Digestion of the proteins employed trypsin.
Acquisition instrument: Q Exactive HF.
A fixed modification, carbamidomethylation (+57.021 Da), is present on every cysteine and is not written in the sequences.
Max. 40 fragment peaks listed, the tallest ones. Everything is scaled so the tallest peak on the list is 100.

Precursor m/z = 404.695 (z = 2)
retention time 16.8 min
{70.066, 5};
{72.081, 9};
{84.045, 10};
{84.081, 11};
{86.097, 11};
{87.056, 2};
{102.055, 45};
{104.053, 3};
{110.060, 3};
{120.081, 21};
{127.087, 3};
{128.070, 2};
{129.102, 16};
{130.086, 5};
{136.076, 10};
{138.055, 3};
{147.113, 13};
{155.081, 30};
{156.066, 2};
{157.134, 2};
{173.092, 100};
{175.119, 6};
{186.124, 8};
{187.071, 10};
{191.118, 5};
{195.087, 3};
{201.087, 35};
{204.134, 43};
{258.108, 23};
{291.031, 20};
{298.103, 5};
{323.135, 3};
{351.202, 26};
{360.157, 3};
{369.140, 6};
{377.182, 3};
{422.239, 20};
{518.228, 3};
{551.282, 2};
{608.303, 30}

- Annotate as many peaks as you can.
  y1 +K	147.113
y2 +G	204.134
y3 +F	351.202
y4 +A	422.239
y5 +E	551.282
y6 +G	608.303
b2 +AE	201.087
b3 +G	258.108
y1-H2O	129.102
y1-NH3	130.086
y2-H2O	186.124
b4-H2O	369.140
a2	173.092
int(EG)	187.071
immonium E-H2O	84.045
immonium K-NH3	84.081
immonium E	102.055
immonium F	120.081

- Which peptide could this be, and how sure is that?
  AEGEAFGK
Confidence: 99%

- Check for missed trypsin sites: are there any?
  No.

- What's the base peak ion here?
  m/z 173.092 is due to a2, that is, the first 2 residues (AE), charge 1+, minus CO.

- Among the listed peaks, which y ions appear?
  y1, y2, y3, y4, y5 and y6.